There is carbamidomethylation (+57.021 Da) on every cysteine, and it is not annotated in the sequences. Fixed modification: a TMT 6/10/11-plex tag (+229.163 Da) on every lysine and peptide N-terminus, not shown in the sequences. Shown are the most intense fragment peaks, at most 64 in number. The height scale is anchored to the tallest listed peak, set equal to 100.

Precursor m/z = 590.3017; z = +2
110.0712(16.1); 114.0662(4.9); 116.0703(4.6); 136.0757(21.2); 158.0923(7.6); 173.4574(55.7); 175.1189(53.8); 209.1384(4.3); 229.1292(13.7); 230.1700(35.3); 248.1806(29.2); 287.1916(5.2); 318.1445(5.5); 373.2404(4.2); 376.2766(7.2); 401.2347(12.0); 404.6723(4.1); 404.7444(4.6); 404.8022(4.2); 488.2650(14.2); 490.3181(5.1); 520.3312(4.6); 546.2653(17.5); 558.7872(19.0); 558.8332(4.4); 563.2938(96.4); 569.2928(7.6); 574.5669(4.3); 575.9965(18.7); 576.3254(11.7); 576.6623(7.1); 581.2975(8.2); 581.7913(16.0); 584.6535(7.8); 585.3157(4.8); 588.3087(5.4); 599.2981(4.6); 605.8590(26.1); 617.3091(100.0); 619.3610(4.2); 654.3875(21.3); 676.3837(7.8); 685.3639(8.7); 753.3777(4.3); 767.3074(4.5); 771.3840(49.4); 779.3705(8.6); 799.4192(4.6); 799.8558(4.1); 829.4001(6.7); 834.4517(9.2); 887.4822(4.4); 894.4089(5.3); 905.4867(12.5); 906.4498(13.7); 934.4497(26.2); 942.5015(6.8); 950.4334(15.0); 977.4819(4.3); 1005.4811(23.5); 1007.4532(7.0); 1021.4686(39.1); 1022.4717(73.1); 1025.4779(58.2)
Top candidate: GNSEPGYAR [99%]
Precursor error: +0.5 ppm | Share of listed intensity explained: 49% | Bonds covered: 7 of 8 | From protein: Transcription regulator protein BACH1 (BACH1, O14867) | Residues: 686-694 | Order not shown by the fragments: P5-G6
Peaks accounted for:
136.0757 imm(Y)
158.0923 y1-NH3
175.1189 y1
229.1292 y2-NH3
230.1700 whole tag
287.1916 b1
318.1445 int(PGY)
373.2404 a2
401.2347 b2
488.2650 b3
546.2653 y5-NH3
563.2938 y5
581.2975 precursor-H2O++
581.7913 precursor-NH3++
599.2981 b4-H2O
617.3091 b4
753.3777 b6-H2O
771.3840 b6
779.3705 y7
906.4498 a7
934.4497 b7
1005.4811 b8

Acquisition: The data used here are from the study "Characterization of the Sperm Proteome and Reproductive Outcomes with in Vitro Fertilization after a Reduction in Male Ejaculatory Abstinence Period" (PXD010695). Sample origin: Homo sapiens. The sample: material: sperm from semen; clinical group: normal. Protease for the digest: trypsin. Spectra were acquired by HCD fragmentation; the instrument was Orbitrap Fusion.